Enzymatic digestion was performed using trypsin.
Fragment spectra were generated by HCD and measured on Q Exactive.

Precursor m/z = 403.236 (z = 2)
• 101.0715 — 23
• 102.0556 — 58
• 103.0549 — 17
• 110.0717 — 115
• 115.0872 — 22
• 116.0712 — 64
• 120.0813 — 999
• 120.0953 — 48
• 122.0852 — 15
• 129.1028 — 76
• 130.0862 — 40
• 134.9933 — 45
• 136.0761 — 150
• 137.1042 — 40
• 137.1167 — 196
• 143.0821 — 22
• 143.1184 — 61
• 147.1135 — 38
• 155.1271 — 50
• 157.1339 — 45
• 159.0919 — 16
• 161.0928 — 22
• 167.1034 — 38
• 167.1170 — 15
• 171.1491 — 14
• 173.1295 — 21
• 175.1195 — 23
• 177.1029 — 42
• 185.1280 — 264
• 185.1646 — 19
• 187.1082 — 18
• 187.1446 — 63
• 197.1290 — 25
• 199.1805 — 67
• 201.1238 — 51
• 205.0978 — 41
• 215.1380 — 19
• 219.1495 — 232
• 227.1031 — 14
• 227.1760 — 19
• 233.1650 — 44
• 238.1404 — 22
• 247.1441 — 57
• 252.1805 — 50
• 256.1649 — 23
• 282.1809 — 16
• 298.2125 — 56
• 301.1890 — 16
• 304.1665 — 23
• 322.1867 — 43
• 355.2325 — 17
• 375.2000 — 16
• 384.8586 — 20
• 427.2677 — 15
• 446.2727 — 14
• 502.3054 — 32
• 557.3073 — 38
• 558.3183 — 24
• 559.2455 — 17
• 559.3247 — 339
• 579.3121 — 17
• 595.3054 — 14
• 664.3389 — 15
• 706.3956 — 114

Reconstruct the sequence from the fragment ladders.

In neutral form, the 2+ precursor at m/z 403.236 has a mass of 804.457 Da.

Starting from water plus a proton (19.018), the y series reads from the C-terminus:
y1 185.1280: +166.1102 = R(+10.01)
y2 256.1649: +71.0369 = A
y3 355.2325: +99.0676 = V
y4 502.3054: +147.0729 = F
y5 559.3247: +57.0193 = G
y6 706.3956: +147.0709 = F
Delta (MH+ - last y): 99.07 = V

We read the b series from the N-terminus, starting from a proton (1.007):
b2 247.1441: +246.1368 = a gap that may be F + V (this step gives no order)
b3 304.1665: +57.0224 = G

The matched peptide reads VFGFVAR[+10.0083] and has a calculated mass of 804.452 Da.

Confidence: very high, 99%
Peak assignments:
ion	m/z
imm. F	120.0813
y1-H2O	167.1170
int(FG-CO)	177.1029
y1	185.1280
int(FG)	205.0978
a2	219.1495
b2	247.1441
y2	256.1649
b3	304.1665
y3	355.2325
y4	502.3054
y5	559.3247
y6	706.3956